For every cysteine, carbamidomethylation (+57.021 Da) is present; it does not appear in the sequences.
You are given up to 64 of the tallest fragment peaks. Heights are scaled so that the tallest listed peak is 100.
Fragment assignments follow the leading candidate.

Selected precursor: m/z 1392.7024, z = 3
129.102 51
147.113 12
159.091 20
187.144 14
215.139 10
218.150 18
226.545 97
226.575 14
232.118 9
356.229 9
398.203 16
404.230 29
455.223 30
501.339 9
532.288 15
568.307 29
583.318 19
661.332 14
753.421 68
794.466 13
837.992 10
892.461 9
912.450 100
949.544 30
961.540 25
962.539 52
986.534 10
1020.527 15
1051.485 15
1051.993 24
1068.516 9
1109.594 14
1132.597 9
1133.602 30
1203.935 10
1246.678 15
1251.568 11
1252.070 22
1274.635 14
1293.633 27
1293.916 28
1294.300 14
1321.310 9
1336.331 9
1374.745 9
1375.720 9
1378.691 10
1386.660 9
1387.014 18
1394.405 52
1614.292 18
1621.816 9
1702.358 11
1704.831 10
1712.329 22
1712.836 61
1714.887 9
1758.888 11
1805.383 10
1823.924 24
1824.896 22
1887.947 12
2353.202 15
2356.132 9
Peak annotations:
147.113: y1
218.150: y2
404.230: y3
532.288: y4
661.332: y5
1068.516: y8
912.450: y15 2+
1051.485: y17 2+
1251.568: y21 2+
1614.292: y28 2+
1712.329: y30 2+
356.229: b4
568.307: b6
753.421: b8
949.544: b10
794.466: b16 2+
837.992: b17 2+
2353.202: b23
129.102: y1-H2O
1387.014: precursor-NH3 3+
398.203: internal KGPD
159.091: immonium W
1051.993: y17 2+ isotope
1252.070: y21 2+ isotope
1712.836: y30 2+ isotope
Interpretation: GLKGPDGKPVPTLTLLSPGMDYDPMRAQTAMYIEQWAK
P(correct): 90%
Modified residues: none
Molecular formula: C187H295N47O55S3
Mass error: -1.0 ppm
Share of listed intensity explained: 48%
Bonds covered: 14 of 37
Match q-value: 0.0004

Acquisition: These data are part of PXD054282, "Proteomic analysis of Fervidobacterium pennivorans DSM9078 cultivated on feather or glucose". In terms of species, the sample is from Fervidobacterium pennivorans DSM 9078. Digest: trypsin. The instrument in this experiment was Orbitrap Exploris 480.